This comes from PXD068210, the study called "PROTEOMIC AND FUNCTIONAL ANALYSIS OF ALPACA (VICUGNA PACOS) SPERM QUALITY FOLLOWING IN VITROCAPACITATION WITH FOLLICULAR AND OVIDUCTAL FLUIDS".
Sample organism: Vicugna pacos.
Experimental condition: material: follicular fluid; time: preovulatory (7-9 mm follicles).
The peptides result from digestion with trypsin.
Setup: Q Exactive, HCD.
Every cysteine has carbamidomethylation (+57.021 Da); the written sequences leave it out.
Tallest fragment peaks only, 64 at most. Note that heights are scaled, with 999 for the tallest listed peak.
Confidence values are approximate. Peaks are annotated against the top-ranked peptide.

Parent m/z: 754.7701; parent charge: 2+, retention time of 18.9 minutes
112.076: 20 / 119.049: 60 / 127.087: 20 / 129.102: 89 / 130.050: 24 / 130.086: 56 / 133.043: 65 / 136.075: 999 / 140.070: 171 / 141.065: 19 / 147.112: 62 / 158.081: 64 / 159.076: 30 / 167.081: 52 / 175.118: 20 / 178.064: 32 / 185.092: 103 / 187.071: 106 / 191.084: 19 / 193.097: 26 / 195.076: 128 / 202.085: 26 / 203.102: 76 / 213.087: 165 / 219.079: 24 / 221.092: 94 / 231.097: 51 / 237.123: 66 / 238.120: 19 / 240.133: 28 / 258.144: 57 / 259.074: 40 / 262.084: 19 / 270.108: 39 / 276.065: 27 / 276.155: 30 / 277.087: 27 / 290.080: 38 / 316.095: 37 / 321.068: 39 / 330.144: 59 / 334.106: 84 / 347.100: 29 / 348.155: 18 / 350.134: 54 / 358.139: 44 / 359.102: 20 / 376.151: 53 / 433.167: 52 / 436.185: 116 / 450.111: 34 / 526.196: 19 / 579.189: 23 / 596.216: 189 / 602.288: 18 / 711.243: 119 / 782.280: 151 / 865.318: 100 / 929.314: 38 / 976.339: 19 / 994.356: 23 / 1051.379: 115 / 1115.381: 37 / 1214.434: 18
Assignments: [(147.112, "y1 +K"), (276.155, "y2 +E"), (436.185, "y3 +C"), (596.216, "y4 +C"), (711.243, "y5 +D"), (782.280, "y6 +A"), (929.314, "y7 +M[Oxidation]"), (1115.381, "y9 +GE"), (231.097, "b2 +ET"), (129.102, "y1-H2O"), (130.086, "y1-NH3"), (258.144, "y2-H2O"), (579.189, "y4-NH3"), (865.318, "y7-CH4SO"), (994.356, "y8-CH4SO"), (1051.379, "y9-CH4SO"), (213.087, "b2-H2O"), (376.151, "b3-H2O"), (433.167, "b4-H2O"), (203.102, "a2"), (159.076, "internal-GE-CO"), (187.071, "internal-GE"), (191.084, "internal-M[Oxidation]A-CO"), (193.097, "internal-YG-CO"), (219.079, "internal-M[Oxidation]A"), (221.092, "internal-YG"), (259.074, "internal-EM[Oxidation]-H2O"), (262.084, "internal-CE-CO"), (276.065, "internal-DC"), (277.087, "internal-EM[Oxidation]"), (290.080, "internal-CE"), (316.095, "internal-GEM[Oxidation]-H2O"), (321.068, "internal-CC"), (334.106, "internal-GEM[Oxidation]"), (347.100, "internal-ADC"), (350.134, "internal-YGE"), (450.111, "internal-CCE"), (133.043, "imm C(cam)"), (136.075, "imm Y")]
Interpretation: ETYGEM[Oxidation]ADCCEK, 99%
Elemental formula: C58H89N15O26S3 | Calculated monoisotopic mass: 1507.5265 Da | Precursor error: -0.6 ppm | Share of listed intensity explained: 75% | Bond coverage: 9 of 11 | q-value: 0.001 | From protein: Albumin (ALB, A0A6I9IHM8) | Residues: 106-117 | Neutral mass: 1507.526 Da